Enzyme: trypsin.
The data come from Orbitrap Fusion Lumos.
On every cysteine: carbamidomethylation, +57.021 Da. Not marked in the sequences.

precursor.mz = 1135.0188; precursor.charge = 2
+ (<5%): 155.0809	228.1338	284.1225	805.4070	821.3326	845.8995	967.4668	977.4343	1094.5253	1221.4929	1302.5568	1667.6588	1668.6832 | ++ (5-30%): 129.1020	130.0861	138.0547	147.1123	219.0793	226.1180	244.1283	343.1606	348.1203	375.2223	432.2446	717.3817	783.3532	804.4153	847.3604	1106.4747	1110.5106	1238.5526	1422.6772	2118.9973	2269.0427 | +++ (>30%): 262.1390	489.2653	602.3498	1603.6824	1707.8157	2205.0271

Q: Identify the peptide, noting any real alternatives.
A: AM(ox)EVDERPTEQYSDIGGLDK
Estimated probability: 99%

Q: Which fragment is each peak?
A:
* 129.1020 = y1-18
* 130.0861 = y1-17
* 147.1123 = y1
* 155.0809 = b2-64
* 219.0793 = b2
* 228.1338 = internal IGG
* 244.1283 = y2-18
* 262.1390 = y2
* 284.1225 = b3-64
* 343.1606 = internal DIGG
* 348.1203 = b3
* 375.2223 = y3
* 432.2446 = y4
* 489.2653 = y5
* 602.3498 = y6
* 717.3817 = y7
* 804.4153 = y8
* 845.8995 = y15-17^2
* 847.3604 = b7
* 967.4668 = y9
* 1110.5106 = b10-64
* 1302.5568 = b11
* 1422.6772 = y13
* 1603.6824 = b14-64
* 1707.8157 = y15

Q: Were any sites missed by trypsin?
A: No, none.

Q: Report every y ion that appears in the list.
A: y1, y2, y3, y4, y5, y6, y7, y8, y9, y13 and y15.

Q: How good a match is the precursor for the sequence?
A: The mass error is +0.6 ppm, as the calculated m/z is 1135.0181.